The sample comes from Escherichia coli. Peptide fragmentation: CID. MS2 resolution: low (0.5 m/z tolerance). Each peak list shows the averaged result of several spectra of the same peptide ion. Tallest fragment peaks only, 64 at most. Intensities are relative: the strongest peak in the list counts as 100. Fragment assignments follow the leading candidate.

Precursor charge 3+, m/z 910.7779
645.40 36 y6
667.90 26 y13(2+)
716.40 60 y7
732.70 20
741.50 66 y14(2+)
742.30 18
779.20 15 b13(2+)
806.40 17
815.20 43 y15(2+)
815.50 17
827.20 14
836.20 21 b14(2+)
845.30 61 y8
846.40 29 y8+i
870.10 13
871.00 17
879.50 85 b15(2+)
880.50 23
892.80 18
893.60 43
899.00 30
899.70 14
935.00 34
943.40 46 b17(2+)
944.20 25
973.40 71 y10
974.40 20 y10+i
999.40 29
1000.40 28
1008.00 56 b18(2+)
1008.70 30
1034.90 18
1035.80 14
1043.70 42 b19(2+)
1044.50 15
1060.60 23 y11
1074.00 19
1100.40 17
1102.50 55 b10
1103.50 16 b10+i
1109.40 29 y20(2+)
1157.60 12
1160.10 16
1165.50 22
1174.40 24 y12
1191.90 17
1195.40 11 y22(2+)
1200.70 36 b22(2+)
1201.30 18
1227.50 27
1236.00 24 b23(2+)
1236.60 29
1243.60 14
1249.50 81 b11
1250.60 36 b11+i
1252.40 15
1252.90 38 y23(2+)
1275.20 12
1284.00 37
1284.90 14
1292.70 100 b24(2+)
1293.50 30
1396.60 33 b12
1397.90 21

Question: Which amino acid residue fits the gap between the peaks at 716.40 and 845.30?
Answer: Between the peaks lies a gap of 128.90, matching glutamate (E), for which the residue mass is 129.04.

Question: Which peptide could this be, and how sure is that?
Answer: LIDATFADRVFFC[+57.0215]NSGAEANEAALK - 99%

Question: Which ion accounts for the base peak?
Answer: The ion b24(2+) accounts for m/z 1292.70: the first 24 residues (LIDATFADRVFFCNSGAEANEAAL), charge 2+.

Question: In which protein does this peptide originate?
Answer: Succinylornithine transaminase (astC, P77581), residues 90 to 114.

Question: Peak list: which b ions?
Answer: b10, b11, b12, b13, b14, b15, b17, b18, b19, b22, b23 and b24.